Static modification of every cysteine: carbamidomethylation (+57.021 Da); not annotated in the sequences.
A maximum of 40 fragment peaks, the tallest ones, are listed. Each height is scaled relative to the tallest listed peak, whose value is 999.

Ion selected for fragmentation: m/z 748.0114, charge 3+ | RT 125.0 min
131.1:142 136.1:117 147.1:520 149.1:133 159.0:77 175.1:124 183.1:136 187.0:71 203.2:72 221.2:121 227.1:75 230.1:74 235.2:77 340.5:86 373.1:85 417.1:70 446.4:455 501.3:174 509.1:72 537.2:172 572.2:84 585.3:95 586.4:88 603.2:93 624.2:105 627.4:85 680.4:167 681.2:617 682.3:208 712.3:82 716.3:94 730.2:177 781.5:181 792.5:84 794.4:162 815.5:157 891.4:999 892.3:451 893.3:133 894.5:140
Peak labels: y1 +R 175.1; y4 +SCD 537.2; y5 +S 624.2; y6 +G 681.2; y7 +L 794.4; y8 +P 891.4; y8(2+) 446.4; b5 603.2; b6 +L 716.3; b7 +V 815.5; b14(2+) 781.5; b2-17 227.1; b5-18 585.3; Imm-Y 136.1; y6 isotope 682.3; y8 isotope 892.3
Candidates, best first:
- WGPFDLVYGSTQPLGSSCDR | very likely
Mods: only the fixed ones; Elemental formula: C99H144N26O32S; Explained intensity: 58%; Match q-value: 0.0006; Protein's organism: Mus musculus; Order not shown by the fragments: W1-D5, Y8-Q12, S17-D19

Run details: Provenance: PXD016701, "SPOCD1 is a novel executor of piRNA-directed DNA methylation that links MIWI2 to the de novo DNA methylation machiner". Species sampled: Mus musculus. Experimental condition: material: foetal testis; time: embryonic day 16.5; genotype: wild type; treatment: benzonase; extract: anti-HA immunoprecipitation. The proteins underwent trypsin digestion. Instrument: Orbitrap Fusion Lumos (fragmentation by HCD). Fragment tolerance: 0.5 m/z.